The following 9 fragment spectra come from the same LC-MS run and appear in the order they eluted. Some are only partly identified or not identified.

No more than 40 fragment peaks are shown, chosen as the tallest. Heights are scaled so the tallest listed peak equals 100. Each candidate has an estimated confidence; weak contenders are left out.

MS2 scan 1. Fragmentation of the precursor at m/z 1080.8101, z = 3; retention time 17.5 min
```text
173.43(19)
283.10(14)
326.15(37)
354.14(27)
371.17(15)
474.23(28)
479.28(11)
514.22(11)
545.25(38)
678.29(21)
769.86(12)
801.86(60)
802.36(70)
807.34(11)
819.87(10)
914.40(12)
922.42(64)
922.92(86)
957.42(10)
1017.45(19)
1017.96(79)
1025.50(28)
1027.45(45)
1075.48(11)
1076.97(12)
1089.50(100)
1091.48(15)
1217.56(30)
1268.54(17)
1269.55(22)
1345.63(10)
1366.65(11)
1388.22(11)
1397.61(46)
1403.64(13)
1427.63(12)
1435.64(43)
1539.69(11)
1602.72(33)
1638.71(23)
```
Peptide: GANGAP[+15.9949]GNDGAKGDAGAP[+15.9949]GAP[+15.9949]GSQGAP[+15.9949]GLQGM[+15.9949]P[+15.9949]GER
Certainty: 35%
Observed mass: 3239.408 Da
Peak annotations:
474.23	y(4)
678.29	y(6)
1089.50	y(10)
545.25	y(10)++
1217.56	y(12)
1345.63	y(13)
1602.72	y(16)
801.86	y(16)++
922.42	y(19)++
1435.64	y(31)++
371.17	b(5)
1269.55	b(15)
1397.61	b(17)
1638.71	b(20)
819.87	b(20)++
1025.50	y(10)-CH4SO
1403.64	y(31)-CH4SO++
283.10	b(4)-NH3
354.14	b(5)-NH3
514.22	internal P[+15.9949]GSQGA
802.36	y(16)++ isotope
922.92	y(19)++ isotope

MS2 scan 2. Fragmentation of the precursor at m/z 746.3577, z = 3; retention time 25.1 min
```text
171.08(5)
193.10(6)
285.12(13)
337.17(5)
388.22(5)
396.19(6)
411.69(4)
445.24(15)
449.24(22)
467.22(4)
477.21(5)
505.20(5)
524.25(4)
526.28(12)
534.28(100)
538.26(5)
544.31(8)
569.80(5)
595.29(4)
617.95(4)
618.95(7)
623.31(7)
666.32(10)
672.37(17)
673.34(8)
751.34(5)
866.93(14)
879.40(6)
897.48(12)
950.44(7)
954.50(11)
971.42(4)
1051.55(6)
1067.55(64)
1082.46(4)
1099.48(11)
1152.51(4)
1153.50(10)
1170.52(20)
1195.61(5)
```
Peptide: GYP[+15.9949]GNP[+15.9949]GPAGAAGAP[+15.9949]GPQGAVGP[+15.9949]AGK
Certainty: 35%
Observed mass: 2236.051 Da
Peak annotations:
388.22	y(4)
445.24	y(5)
544.31	y(6)
672.37	y(8)
897.48	y(10)
449.24	y(10)++
954.50	y(11)
1067.55	y(12)
534.28	y(12)++
569.80	y(13)++
1195.61	y(14)
866.93	y(21)++
505.20	b(5)
971.42	b(11)
1099.48	b(13)
1170.52	b(14)
1082.46	b(13)-NH3
1152.51	b(14)-H2O
1153.50	b(14)-NH3
193.10	a(2)
477.21	a(5)
171.08	internal P[+15.9949]G
285.12	internal P[+15.9949]GN
396.19	internal P[+15.9949]GPQ
467.22	internal P[+15.9949]GPAGA
524.25	internal P[+15.9949]GPQGA

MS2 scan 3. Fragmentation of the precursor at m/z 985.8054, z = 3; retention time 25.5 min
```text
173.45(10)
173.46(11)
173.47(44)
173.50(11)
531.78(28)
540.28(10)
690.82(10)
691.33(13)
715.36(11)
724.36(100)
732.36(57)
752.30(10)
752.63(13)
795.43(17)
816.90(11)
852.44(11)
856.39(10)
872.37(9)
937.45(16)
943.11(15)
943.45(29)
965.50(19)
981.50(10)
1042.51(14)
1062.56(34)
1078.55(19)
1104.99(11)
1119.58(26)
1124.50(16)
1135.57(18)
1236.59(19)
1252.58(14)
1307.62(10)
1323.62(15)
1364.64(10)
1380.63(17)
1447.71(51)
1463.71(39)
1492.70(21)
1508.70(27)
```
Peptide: GAP[+15.9949]GEKGEGGP[+15.9949]P[+15.9949]GIAGQP[+15.9949]GGTGPP[+15.9949]GPP[+15.9949]GPQGVK
Certainty: 35%
Observed mass: 2954.394 Da
Peak annotations:
795.43	y(8)
965.50	y(10)
1062.56	y(11)
531.78	y(11)++
1119.58	y(12)
1447.71	y(16)
724.36	y(16)++
816.90	y(18)++
943.11	y(31)+++
856.39	b(10)
1252.58	b(14)
1323.62	b(15)
1380.63	b(16)
690.82	b(16)++
1508.70	b(17)
715.36	y(16)-H2O++
540.28	internal P[+15.9949]GIAGQ
943.45	y(31)+++ isotope

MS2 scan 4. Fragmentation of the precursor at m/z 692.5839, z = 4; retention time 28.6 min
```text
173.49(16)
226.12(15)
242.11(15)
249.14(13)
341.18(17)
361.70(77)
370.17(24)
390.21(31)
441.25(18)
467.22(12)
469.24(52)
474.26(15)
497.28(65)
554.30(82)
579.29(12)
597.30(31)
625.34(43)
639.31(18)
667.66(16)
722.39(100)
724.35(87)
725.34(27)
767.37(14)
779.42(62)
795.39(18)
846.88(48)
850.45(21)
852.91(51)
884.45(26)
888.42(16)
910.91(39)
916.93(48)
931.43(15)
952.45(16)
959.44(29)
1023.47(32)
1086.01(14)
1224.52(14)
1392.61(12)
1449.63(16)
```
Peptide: GQP[+15.9949]GLP[+15.9949]GPSGQP[+15.9949]GLP[+15.9949]GP[+15.9949]P[+15.9949]GQHGFPGAPGR
Certainty: 25%
Observed mass: 2766.306 Da
Peak annotations:
554.30	y(6)
597.30	y(12)++
795.39	y(16)++
469.24	b(5)
639.31	b(7)
441.25	a(5)

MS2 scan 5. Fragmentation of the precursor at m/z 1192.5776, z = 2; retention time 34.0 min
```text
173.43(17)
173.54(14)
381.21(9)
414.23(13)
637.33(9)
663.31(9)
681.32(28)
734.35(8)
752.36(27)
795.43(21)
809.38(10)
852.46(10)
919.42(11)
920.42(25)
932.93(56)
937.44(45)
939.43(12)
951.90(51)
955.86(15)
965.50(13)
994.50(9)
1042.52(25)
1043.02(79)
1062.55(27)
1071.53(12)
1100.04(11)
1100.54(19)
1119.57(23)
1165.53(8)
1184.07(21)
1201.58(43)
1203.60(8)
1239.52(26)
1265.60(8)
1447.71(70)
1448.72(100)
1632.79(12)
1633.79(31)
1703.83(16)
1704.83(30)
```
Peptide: GEGGPP[+15.9949]GIAGQP[+15.9949]GGTGPP[+15.9949]GPP[+15.9949]GPQGVK
Certainty: 30%
Observed mass: 2383.141 Da
Peak annotations:
795.43	y(8)
852.46	y(9)
965.50	y(10)
1062.55	y(11)
1119.57	y(12)
1447.71	y(16)
1632.79	y(18)
1703.83	y(19)
1042.52	y(23)++
681.32	b(8)
752.36	b(9)
809.38	b(10)
937.44	b(11)
414.23	y(4)-NH3
1203.60	y(13)-NH3
663.31	b(8)-H2O
734.35	b(9)-H2O
919.42	b(11)-H2O
920.42	b(11)-NH3
1184.07	p-NH3++
381.21	internal PP[+15.9949]GI
1448.72	y(16) isotope
1704.83	y(19) isotope

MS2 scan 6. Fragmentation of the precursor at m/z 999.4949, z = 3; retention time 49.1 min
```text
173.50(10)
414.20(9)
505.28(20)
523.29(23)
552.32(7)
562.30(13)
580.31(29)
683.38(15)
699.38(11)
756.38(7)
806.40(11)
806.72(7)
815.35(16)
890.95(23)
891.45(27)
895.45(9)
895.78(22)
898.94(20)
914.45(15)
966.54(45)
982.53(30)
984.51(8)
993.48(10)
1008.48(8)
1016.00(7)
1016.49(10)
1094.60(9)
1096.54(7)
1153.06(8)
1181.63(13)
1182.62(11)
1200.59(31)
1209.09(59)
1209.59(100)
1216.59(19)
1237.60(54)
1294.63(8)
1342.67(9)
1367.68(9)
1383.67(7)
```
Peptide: unknown
Observed mass: 2995.463 Da

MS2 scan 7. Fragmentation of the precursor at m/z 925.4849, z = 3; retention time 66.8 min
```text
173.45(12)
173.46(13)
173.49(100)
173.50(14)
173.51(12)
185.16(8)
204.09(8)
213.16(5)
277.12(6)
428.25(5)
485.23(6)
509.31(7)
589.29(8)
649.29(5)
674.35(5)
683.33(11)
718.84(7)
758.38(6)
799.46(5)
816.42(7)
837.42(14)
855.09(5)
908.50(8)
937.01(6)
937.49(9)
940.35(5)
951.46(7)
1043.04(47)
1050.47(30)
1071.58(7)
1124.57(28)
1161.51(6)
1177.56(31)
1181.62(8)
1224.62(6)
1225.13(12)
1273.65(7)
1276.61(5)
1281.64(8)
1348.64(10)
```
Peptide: LVNSLYPDGSKPVKVPENPPSM[+31.9898]VFK
Certainty: 35%
Observed mass: 2773.433 Da
Peak annotations:
837.42	y(7)
951.46	y(8)
1177.56	y(10)
589.29	y(10)++
1276.61	y(11)
908.50	y(16)++
937.01	y(17)++
1043.04	y(19)++
1124.57	y(20)++
1224.62	y(22)++
1281.64	y(23)++
213.16	b(2)
799.46	b(15)++
509.31	b(5)-H2O
185.16	a(2)
485.23	internal PDGSK
1225.13	y(22)++ isotope

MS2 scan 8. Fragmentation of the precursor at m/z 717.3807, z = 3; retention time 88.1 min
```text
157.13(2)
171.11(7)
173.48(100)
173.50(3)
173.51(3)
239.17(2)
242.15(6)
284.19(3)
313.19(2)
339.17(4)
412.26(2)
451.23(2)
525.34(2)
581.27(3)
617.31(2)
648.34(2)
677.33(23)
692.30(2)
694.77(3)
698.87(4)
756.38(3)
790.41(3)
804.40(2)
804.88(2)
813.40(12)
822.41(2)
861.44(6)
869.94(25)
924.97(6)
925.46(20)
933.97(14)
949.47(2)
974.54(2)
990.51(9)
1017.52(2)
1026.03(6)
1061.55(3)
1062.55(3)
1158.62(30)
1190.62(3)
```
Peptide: VAIQLNDTHPSLAIPELM[+31.9898]R
Certainty: 85%
Formula: C93H156N26O30S; Error: +0.1 ppm; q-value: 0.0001; Observed mass: 2149.120 Da
Peak annotations:
451.23	y(3)
677.33	y(5)
339.17	y(5)++
790.41	y(6)
861.44	y(7)
974.54	y(8)
1061.55	y(9)
1158.62	y(10)
648.34	y(11)++
698.87	y(12)++
756.38	y(13)++
813.40	y(14)++
869.94	y(15)++
933.97	y(16)++
990.51	y(17)++
1026.03	y(18)++
171.11	b(2)
284.19	b(3)
412.26	b(4)
525.34	b(5)
804.40	y(14)-H2O++
804.88	y(14)-NH3++
924.97	y(16)-H2O++
925.46	y(16)-NH3++
1017.52	y(18)-NH3++
242.15	internal IQ
313.19	internal AIQ
1062.55	y(9) isotope

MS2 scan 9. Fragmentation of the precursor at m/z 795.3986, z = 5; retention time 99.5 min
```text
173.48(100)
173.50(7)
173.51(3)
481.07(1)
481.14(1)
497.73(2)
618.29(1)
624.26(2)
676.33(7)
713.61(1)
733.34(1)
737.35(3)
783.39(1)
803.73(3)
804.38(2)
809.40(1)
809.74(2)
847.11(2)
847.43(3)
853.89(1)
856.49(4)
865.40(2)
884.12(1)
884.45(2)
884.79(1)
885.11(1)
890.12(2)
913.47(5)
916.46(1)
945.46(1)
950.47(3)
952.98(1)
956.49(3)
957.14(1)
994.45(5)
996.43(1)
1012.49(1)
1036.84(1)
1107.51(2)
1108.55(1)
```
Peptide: LHDEEIQELQAQIQEQH[+15.9949]VQIDM[+15.9949]DVSKPDLTAALR
Certainty: 25%
Observed mass: 3971.957 Da
Peak annotations:
856.49	y(8)
847.11	y(22)+++
913.47	y(24)+++
1036.84	y(27)+++
624.26	b(5)
737.35	b(6)
865.40	b(7)
994.45	b(8)
497.73	b(8)++
1107.51	b(9)
618.29	b(10)++
809.40	b(20)+++
809.74	b(20)+++ isotope

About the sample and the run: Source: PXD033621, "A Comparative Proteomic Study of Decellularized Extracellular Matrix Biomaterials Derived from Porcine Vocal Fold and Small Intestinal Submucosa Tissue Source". Sample organism: Sus scrofa. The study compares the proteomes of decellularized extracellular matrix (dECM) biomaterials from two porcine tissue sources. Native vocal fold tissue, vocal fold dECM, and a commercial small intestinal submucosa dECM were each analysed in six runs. Sample conditions: material: small intestinal submucosa; treatment: decellularized (commercial). Enzyme used for proteolysis: trypsin. The instrument used was Orbitrap Fusion.